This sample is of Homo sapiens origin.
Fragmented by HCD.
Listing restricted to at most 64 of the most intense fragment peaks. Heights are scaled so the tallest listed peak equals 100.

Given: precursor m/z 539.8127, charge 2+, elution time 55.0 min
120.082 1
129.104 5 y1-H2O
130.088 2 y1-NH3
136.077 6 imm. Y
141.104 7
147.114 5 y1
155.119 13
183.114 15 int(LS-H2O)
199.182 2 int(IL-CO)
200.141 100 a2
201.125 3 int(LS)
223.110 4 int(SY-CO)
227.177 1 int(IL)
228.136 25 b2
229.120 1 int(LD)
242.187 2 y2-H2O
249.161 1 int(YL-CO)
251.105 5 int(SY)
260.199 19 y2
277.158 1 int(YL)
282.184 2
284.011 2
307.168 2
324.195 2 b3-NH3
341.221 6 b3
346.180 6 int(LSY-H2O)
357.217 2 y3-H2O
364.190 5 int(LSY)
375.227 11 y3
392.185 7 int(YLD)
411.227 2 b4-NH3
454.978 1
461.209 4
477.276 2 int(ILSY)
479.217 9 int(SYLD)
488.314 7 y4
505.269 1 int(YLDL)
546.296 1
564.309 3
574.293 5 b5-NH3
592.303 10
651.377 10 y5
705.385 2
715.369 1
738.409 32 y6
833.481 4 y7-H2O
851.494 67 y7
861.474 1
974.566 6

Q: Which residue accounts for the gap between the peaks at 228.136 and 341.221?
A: The observed gap, 113.085, agrees with the residue mass of leucine or isoleucine (L/I), 113.084.

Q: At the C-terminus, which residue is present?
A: Lysine [K].

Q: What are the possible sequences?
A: NILSYLDLK [firm, 99%]

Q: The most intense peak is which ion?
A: For m/z 200.141, the assignment is a2: the first 2 residues (NI), charge 1+, minus CO.

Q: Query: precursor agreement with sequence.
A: The calculated m/z comes out at 539.8108, for an error of +3.6 ppm.

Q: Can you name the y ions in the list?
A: y1, y2, y3, y4, y5, y6 and y7.

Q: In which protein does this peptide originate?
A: BAG family molecular chaperone regulator 5 (BAG5, Q9UL15), residues 433 to 441.